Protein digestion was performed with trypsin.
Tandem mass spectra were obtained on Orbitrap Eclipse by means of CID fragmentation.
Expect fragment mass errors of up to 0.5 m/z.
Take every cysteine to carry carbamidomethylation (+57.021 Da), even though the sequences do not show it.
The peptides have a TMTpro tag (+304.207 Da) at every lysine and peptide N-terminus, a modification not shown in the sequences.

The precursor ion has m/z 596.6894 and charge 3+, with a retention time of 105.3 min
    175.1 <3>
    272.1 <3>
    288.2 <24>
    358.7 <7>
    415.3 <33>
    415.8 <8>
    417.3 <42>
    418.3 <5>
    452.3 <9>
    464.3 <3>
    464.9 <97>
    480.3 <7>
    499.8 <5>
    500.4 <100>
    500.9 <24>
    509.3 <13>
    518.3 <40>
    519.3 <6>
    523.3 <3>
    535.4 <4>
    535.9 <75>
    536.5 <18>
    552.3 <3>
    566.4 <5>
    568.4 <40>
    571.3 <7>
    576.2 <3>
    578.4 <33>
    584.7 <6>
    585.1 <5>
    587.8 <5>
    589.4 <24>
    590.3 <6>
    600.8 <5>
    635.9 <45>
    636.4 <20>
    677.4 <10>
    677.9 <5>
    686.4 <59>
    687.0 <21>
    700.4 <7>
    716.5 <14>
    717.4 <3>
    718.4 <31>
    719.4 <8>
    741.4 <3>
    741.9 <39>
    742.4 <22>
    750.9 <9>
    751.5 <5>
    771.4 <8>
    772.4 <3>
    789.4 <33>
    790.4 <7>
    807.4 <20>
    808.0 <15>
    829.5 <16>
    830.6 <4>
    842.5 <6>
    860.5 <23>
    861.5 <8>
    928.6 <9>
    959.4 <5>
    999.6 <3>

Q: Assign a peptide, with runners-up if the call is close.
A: GLLGALVAAEATELR
Match probability: 0.99

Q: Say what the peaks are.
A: b8 2+ at 500.4 | b7 2+ at 464.9 | b9 2+ at 535.9 | b12 2+ at 686.4 | b11 2+ at 635.9 | y3 at 417.3 | y4 at 518.3 | b13-H2O 2+ at 741.9 | b6 2+ at 415.3 | y7 at 789.4 | y6 at 718.4 | y5 at 589.4 | y2 at 288.2 | y8 at 860.5 | b14 2+ at 807.4 | b6 at 829.5 | b5 at 716.5 | b12-H2O 2+ at 677.4 | b13 2+ at 750.9 | b7 at 928.6 | y6 isotope at 719.4 | y8 isotope at 861.5 | y7-H2O at 771.4 | y5-H2O at 571.3 | y6-H2O at 700.4 | y7 isotope at 790.4 | y9 2+ at 480.3 | y4 isotope at 519.3 | y8-H2O at 842.5 | y5 isotope at 590.3 | y9 at 959.4 | y3 isotope at 418.3 | b6 isotope at 830.6 | y1 at 175.1 | b5 isotope at 717.4 | b8 at 999.6

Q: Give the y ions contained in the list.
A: y1, y2, y3, y4, y5, y6, y7, y8 and y9.

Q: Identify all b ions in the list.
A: b5, b6, b7, b8, b9, b11, b12, b13 and b14.

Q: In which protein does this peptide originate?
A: HTH tetR-type domain-containing protein (KY5_1542, A0A291Q466), residues 87 to 101.

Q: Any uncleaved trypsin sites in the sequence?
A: No.